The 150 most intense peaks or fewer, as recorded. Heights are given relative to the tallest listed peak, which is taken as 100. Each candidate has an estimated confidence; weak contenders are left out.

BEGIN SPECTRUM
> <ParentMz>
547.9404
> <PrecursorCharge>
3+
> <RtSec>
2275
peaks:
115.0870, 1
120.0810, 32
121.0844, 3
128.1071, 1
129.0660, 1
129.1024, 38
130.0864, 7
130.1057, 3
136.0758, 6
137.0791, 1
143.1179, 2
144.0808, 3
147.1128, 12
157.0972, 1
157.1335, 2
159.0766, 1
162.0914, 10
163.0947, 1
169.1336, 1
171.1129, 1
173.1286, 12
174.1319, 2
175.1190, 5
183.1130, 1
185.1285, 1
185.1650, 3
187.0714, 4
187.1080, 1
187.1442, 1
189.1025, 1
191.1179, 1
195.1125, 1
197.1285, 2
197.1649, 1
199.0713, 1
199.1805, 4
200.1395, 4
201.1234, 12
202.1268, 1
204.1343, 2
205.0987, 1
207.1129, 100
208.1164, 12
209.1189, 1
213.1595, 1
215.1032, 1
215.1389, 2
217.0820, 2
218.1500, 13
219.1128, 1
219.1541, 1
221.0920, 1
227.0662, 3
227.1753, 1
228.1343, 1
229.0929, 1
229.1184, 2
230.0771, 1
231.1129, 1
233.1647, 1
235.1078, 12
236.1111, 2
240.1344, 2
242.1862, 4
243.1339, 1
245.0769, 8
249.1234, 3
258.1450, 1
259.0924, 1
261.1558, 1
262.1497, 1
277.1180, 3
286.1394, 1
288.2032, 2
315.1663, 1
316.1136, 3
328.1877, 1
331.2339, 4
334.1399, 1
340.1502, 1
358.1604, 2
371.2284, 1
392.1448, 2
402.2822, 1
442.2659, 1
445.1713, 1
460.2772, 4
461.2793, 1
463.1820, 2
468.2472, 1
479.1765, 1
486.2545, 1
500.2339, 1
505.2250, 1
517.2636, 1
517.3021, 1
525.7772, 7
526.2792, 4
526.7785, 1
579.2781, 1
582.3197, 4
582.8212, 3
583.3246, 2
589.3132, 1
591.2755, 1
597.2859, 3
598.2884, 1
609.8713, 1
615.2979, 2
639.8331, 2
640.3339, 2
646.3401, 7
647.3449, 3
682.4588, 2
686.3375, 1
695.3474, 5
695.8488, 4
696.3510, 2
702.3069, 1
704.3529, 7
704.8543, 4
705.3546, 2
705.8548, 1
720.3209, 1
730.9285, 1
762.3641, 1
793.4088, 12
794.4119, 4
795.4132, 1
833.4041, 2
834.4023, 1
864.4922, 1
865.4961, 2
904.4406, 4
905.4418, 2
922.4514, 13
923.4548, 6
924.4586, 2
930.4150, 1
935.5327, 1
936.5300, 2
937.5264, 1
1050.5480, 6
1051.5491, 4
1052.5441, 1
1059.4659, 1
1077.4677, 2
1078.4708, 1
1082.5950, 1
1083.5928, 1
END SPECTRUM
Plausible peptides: {"SFEDIKEFGEEIAK": "confident, 99%"}
Formula: C74H112N16O26 | Calculated mass: 1640.7934 Da | Matched intensity: 78% | Bond coverage: 12 of 13 | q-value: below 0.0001 | From protein: Transcriptional repressor NrdR (nrdR, B6EI95) | Position in protein: 133-146 | Protein's organism: Aliivibrio salmonicida | Order not fixed by the main ion series: S1-F2
Explained peaks: 207.1129 a2; 129.1024 y1-H2O; 120.0810 imm F; 922.4514 y8; 218.1500 y2; 235.1078 b2; 147.1128 y1; 208.1164 a2 iso1; 201.1234 y2-NH3; 793.4088 y7; 245.0769 internal-ED; 525.7772 y9++; 704.3529 y12++; 130.0864 y1-NH3; 646.3401 y6; 923.4548 y8 iso1; 1050.5480 y9; 695.3474 y12-H2O++; 526.2792 y9++ iso1; 794.4119 y7 iso1; 582.3197 y10++; 695.8488 y12-H2O++ iso1; 331.2339 y3; 187.0714 internal-GE; 460.2772 y4; 242.1862 internal-IK; 200.1395 y2-H2O; 904.4406 y8-H2O; 704.8543 y12++ iso1; 1051.5491 y9 iso1; 316.1136 internal-GEE; 249.1234 internal-FE-CO; 121.0844 imm F iso1; 277.1180 internal-FE; 647.3449 y6 iso1; 227.0662 internal-ED-H2O; 582.8212 y10++ iso1; 130.1057 y1-H2O iso1; 463.1820 internal-EFGE; 640.3339 y11++ iso1; 705.3546 y12++ iso2; 229.1184 internal-DI; 392.1448 internal-FED; 639.8331 y11++; 240.1344 internal-KE-H2O; 905.4418 y8-H2O iso1; 924.4586 y8 iso2; 157.1335 internal-IA-CO; 236.1111 b2 iso1; 583.3246 y10++ iso2; 215.1389 internal-EI-CO; 696.3510 y12-H2O++ iso2; 217.0820 internal-ED-CO; 358.1604 internal-EDI; 185.1285 internal-IA; 526.7785 y9++ iso2; 258.1450 internal-KE; 486.2545 internal-EDIK; 795.4132 y7 iso2; 159.0766 internal-GE-CO; 334.1399 internal-EFG; 589.3132 y5; 517.2636 y9-NH3++; 219.1541 y2 iso1; 371.2284 internal-IKE; 479.1765 b4; 202.1268 y2-NH3 iso1; 442.2659 y4-H2O; 259.0924 internal-EE; 340.1502 internal-EDI-H2O; 461.2793 y4 iso1; 243.1339 internal-EI; 1052.5441 y9 iso2; 205.0987 internal-FG; 209.1189 a2 iso2; 705.8548 y12++ iso3

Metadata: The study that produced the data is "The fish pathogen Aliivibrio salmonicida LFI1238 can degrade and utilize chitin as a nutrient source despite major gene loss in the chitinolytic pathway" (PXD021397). Origin (species): Aliivibrio salmonicida LFI1238. Sample conditions: strain: LFI1238; medium: minimal medium with 1% beta-chitin as sole carbon source; time: mid-exponential phase. Digestion protease: trypsin. Instrument: Q Exactive (fragmentation by HCD).